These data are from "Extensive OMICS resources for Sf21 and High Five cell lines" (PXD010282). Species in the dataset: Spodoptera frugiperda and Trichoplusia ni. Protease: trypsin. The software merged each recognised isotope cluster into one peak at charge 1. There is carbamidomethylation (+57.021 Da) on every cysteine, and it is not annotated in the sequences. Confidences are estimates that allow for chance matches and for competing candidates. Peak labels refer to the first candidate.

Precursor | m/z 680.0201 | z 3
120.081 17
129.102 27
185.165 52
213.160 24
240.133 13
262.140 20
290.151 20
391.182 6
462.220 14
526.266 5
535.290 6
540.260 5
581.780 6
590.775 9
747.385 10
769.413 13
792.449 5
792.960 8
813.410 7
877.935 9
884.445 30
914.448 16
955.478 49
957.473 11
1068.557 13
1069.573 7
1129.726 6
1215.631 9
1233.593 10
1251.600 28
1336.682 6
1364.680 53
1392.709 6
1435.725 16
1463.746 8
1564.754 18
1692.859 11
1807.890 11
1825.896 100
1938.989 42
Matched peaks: 262.140 -> y2 +KD; 391.182 -> y3 +E; 462.220 -> y4 +A; 747.385 -> y7 +TAI; 813.410 -> y14^2; 877.935 -> y15^2 +E; 1825.896 -> y16 +A; 1938.989 -> y17 +L; 213.160 -> b2 +VL; 1392.709 -> b12; 1463.746 -> b13 +A; 1807.890 -> y16-H2O; 185.165 -> a2
Proposed peptide: VLAEN(deam)EIDRHLTAIAEKD - highly likely
Modified residues: deamidation on N5
Formula: C87H144N24O32
Calculated monoisotopic mass: 2037.0378 Da
Mass error: +0.3 ppm
Backbone bonds with an ion: 10 of 17
Source protein: Proteasome subunit alpha type (LOC113498313, A0A7E5W0F4)
Position in protein: 229-246
Species: Trichoplusia ni
Observed mass: 2037.038 Da
Residues whose order the peaks leave open: N5-L11, K17-D18